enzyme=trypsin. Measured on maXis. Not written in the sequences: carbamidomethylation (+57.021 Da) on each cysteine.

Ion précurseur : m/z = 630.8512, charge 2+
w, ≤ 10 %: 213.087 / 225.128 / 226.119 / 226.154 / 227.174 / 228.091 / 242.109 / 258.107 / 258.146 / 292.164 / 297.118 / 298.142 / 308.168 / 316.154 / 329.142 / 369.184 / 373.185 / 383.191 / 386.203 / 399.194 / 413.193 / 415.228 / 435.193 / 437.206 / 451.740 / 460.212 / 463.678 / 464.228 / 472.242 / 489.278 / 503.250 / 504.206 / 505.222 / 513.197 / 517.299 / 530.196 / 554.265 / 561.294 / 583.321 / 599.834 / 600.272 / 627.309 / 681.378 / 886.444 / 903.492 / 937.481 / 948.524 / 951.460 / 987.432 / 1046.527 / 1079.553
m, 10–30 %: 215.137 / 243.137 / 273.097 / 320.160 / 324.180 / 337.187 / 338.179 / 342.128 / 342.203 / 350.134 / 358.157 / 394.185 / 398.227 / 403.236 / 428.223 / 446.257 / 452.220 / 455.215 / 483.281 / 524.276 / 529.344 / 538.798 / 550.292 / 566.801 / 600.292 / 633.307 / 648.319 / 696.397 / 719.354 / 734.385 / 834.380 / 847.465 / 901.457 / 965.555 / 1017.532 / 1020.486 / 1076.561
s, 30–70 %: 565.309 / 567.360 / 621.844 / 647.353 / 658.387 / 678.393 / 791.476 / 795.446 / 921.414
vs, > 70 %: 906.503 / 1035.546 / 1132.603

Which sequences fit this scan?
KPEDLILNYR (prob. 99%)

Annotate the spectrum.
226.15  b2
337.19  b3-18
338.18  y2
342.13  internal PED
342.20  internal DLI
435.19  y3-17
452.22  y3
455.22  internal PEDL
565.31  y4
566.80  y9^2
621.84  p-18^2
678.39  y5
681.38  internal PEDLIL
696.40  b6
791.48  y6
906.50  y7
1017.53  y8-18
1035.55  y8
1132.60  y9

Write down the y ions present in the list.
y2, y3, y4, y5, y6, y7, y8 and y9.